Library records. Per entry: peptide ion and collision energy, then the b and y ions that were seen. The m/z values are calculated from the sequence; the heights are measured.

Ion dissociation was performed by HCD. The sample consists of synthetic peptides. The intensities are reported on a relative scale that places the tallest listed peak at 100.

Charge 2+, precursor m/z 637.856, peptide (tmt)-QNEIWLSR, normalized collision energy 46
175.119	49	y1
262.151	10	y2
358.229	21	b1
375.235	7	y3
472.272	27	b2
561.314	10	y4
601.314	100	b3
674.398	9	y5
714.398	32	b4
803.441	3	y6
900.478	6	b5
917.484	3	y7

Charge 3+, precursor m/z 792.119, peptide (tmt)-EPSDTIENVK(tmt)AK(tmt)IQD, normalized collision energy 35
134.045	3	y1
359.213	100	b1
456.266	3	b2
543.298	3	b3
580.874	12	y6(2+)
630.408	7	y7(2+)
658.325	38	b4
687.429	20	y8(2+)
732.445	12	y4
751.951	12	y9(2+)
759.372	15	b5
786.438	58	b10(2+)
803.482	20	y5
808.493	5	y10(2+)
821.956	10	b11(2+)
859.017	33	y11(2+)
872.456	7	b6
916.530	3	y12(2+)
1000.585	8	b12(2+)
1001.499	11	b7
1008.573	72	y14(2+)
1115.542	8	b8
1160.740	10	y6
1214.610	4	b9
1373.852	4	y8

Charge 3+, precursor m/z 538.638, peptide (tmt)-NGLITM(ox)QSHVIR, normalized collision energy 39
175.119	26	y1
262.669	7	y4(2+)
288.203	12	y2
306.185	5	y5(2+)
344.213	5	b1
387.271	18	y3
401.235	42	b2
443.732	4	y7(2+)
494.256	2	y8(2+)
514.319	100	b3
524.330	27	y4
611.362	31	y5
627.403	43	b4
728.450	14	b5
739.421	22	y6
875.486	2	b6
886.456	4	y7
987.504	3	y8

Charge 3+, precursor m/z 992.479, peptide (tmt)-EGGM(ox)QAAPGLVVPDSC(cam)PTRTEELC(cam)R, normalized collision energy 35
175.119	19	y1
359.213	16	b1
416.234	3	b2
448.234	14	y3
473.256	5	b3
577.276	8	y4
620.291	3	b4
661.303	3	y10(2+)
704.819	100	y11(2+)
706.319	8	y5
748.350	5	b5
807.367	5	y6
810.859	14	y13(2+)
819.387	11	b6
860.393	8	y14(2+)
890.424	27	b7
909.927	3	y15(2+)
966.469	5	y16(2+)
987.477	14	b8
1043.506	32	y18(2+)
1044.498	32	b9
1079.025	11	y19(2+)
1114.544	11	y20(2+)
1157.582	3	b10
1178.573	3	y21(2+)
1256.651	5	b11
1408.631	8	y11
1620.710	3	y13

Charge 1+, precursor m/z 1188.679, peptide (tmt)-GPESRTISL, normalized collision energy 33
287.192	10	b1
513.287	15	b3
589.367	8	y5
600.319	7	b4
676.399	100	y6
756.420	29	b5
857.468	10	b6
902.494	8	y8
970.552	11	b7
1057.584	17	b8

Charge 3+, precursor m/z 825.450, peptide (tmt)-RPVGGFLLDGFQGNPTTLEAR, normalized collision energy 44
175.119	93	y1
246.156	100	y2
291.700	3	b3(2+)
348.721	27	b5(2+)
375.199	21	y3
386.271	50	b1
422.256	38	b6(2+)
478.798	40	b7(2+)
488.283	18	y4
535.340	16	b8(2+)
589.330	28	y5
592.853	67	b9(2+)
621.364	26	b10(2+)
690.378	28	y6
696.435	24	b5
787.431	67	y7
843.504	51	b6
901.474	7	y8
956.588	29	b7
958.495	33	y9
1086.554	7	y10
1184.699	51	b9
1241.720	17	b10
1290.644	8	y12
1405.671	5	y13